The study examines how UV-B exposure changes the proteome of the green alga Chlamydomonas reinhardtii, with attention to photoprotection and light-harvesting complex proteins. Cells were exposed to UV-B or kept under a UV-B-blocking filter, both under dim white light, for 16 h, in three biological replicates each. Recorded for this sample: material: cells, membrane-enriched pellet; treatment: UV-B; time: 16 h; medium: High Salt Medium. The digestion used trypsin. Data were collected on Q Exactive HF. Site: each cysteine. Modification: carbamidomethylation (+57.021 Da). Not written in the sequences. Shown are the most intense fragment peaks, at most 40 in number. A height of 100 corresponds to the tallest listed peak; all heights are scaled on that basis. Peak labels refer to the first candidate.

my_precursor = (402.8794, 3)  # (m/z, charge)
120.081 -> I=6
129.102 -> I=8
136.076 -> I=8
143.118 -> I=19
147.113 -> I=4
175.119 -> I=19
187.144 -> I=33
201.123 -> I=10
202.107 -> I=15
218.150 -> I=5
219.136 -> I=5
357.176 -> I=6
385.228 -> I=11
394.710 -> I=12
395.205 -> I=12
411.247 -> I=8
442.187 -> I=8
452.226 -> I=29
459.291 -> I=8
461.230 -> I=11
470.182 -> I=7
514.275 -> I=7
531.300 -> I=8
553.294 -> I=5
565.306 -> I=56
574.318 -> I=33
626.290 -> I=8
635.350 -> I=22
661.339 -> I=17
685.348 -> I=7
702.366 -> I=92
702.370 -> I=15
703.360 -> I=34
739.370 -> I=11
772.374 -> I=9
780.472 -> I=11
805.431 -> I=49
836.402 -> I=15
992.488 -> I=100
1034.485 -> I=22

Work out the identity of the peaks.
175.119 y1 +R; 531.300 y4 +EAR; 461.230 y7++ +DQF; 992.488 y8 +A; 553.294 y9++ +I; 385.228 y3-NH3; 514.275 y4-NH3; 661.339 y5-NH3; 394.710 y6-H2O++; 395.205 y6-NH3++; 452.226 y7-H2O++; 187.144 a2; 120.081 immonium F

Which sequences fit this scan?
1. TIADQFEARR | confident

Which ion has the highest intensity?
Assignment for m/z 992.488: y8, i.e. the last 8 residues (ADQFEARR), charge 1+.